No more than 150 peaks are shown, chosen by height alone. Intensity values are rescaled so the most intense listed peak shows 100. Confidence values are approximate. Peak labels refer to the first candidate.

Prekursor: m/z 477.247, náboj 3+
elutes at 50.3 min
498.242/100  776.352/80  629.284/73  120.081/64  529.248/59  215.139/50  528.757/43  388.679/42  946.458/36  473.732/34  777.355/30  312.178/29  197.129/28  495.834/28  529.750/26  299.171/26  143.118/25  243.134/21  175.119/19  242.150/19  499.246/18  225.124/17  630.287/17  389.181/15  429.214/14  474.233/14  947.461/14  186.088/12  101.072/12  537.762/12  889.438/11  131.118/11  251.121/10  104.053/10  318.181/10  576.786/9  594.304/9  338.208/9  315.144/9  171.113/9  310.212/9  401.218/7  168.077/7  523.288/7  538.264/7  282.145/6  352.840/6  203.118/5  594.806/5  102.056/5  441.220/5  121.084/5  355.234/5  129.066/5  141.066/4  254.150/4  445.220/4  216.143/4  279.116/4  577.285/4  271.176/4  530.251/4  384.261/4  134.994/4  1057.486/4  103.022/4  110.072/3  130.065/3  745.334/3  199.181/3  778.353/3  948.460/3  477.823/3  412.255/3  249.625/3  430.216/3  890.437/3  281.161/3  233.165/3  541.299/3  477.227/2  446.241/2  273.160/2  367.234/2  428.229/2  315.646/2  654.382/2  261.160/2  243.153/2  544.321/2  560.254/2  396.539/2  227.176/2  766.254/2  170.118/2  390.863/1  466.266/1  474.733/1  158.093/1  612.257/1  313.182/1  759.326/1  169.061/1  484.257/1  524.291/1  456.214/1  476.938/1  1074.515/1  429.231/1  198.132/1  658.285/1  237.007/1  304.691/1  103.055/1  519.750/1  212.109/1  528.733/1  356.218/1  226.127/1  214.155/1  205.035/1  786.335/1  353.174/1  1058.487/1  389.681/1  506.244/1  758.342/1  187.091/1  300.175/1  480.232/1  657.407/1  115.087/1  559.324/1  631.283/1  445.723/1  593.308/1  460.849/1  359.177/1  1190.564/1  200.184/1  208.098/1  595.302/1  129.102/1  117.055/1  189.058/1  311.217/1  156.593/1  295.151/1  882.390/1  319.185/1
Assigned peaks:
175.119 → y1 +R
312.178 → y2 +H
156.593 → y2^2
441.220 → y3 +E
498.242 → y4 +G
249.625 → y4^2
629.284 → y5 +M
315.144 → y5^2
776.352 → y6 +F
388.679 → y6^2
889.438 → y7 +I
445.220 → y7^2
946.458 → y8 +G
473.732 → y8^2
1074.515 → y9 +Q
537.762 → y9^2
594.304 → y10^2 +I
396.539 → y10^3
243.134 → b2 +EL
356.218 → b3 +I
541.299 → b5 +QG
654.382 → b6 +I
158.093 → y1-NH3
295.151 → y2-NH3
212.109 → y3-H2O^2
480.232 → y4-H2O
612.257 → y5-NH3
758.342 → y6-H2O
759.326 → y6-NH3
1057.486 → y9-NH3
528.757 → y9-H2O^2
529.248 → y9-NH3^2
225.124 → b2-H2O
338.208 → b3-H2O
466.266 → b4-H2O
523.288 → b5-H2O
102.056 → a1
215.139 → a2
143.118 → int(GI-CO)
171.113 → int(GI)
186.088 → int(QG)
199.181 → int(LI-CO)
214.155 → int(IQ-CO)
227.176 → int(LI)
233.165 → int(IF-CO)
242.150 → int(IQ)
251.121 → int(FM-CO)
261.160 → int(IF)
279.116 → int(FM)
299.171 → int(IQG)
318.181 → int(GIF)
355.234 → int(LIQ)
412.255 → int(LIQG)
446.241 → int(QGIF)
101.072 → Imm-Q
104.053 → Imm-M
110.072 → Imm-H
120.081 → Imm-F
121.084 → Imm-F M+1
187.091 → int(QG) M+1
200.184 → int(LI-CO) M+1
216.143 → a2 M+1
226.127 → b2-H2O M+1
243.153 → int(IQ) M+1
300.175 → int(IQG) M+1
313.182 → y2 M+1
315.646 → y5^2 M+1
319.185 → int(GIF) M+1
389.181 → y6^2 M+1
389.681 → y6^2 M+2
445.723 → y7^2 M+1
474.233 → y8^2 M+1
474.733 → y8^2 M+2
499.246 → y4 M+1
524.291 → b5-H2O M+1
529.750 → y9-NH3^2 M+1
530.251 → y9-NH3^2 M+2
538.264 → y9^2 M+1
594.806 → y10^2 M+1
595.302 → y10^2 M+2
630.287 → y5 M+1
777.355 → y6 M+1
778.353 → y6 M+2
890.437 → y7 M+1
947.461 → y8 M+1
948.460 → y8 M+2
1058.487 → y9-NH3 M+1
Peptide call: ELIQGIFMGEHR, near certain
Mods: none | Elemental formula: C63H100N18O18S | Calculated mass: 1428.7184 Da | Bonds covered: 10 of 11 | Species: Homo sapiens | Observed mass: 1428.719 Da | Stretches of unproven order: E1-L2

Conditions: The sample material stems from Homo sapiens. The sample: strain: U2OS; material: cells; method: Q Exactive HF; fraction: F3. The digestion used trypsin. Method used for fragmentation: HCD.